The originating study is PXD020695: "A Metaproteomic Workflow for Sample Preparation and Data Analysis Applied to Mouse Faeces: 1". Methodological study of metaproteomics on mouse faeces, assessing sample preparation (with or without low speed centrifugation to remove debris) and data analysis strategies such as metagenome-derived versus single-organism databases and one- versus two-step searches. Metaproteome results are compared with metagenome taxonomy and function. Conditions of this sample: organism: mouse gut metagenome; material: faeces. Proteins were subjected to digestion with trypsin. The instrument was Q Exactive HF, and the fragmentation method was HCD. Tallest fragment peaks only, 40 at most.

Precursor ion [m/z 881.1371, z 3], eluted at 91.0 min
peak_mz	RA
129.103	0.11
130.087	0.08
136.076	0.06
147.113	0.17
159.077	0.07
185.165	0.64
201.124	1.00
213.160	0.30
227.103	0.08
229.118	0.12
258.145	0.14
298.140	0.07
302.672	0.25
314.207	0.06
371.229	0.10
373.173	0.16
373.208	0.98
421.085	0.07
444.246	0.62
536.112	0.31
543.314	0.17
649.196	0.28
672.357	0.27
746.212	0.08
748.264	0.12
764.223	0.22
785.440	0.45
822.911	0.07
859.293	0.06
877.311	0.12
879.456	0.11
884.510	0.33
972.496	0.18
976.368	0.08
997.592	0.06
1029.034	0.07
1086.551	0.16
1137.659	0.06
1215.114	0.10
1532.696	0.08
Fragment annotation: y(1) +K (147.11), y(16) 2+ (822.91), y(17) 2+ +L (879.46), y(18) 2+ +W (972.50), y(19) 2+ +I (1029.03), y(20) 2+ +D (1086.55), y(23) 2+ +TGV (1215.11), b(2) +LV (213.16), b(3) +T (314.21), b(4) +G (371.23), y(1)-H2O (129.10), y(1)-NH3 (130.09), y(2)-H2O (258.15), a(2) (185.17), int(TGVD) (373.17)
Proposed peptides:
1. LVTGVDIWLNTPTRPLEASGTSGEK, fairly confident, 90%
PTMs: none; Formula: C116H189N31O39; Calculated monoisotopic mass: 2640.3759 Da; Share of listed intensity explained: 29%; Backbone bonds with an ion: 9 of 24; Observed mass: 2640.389 Da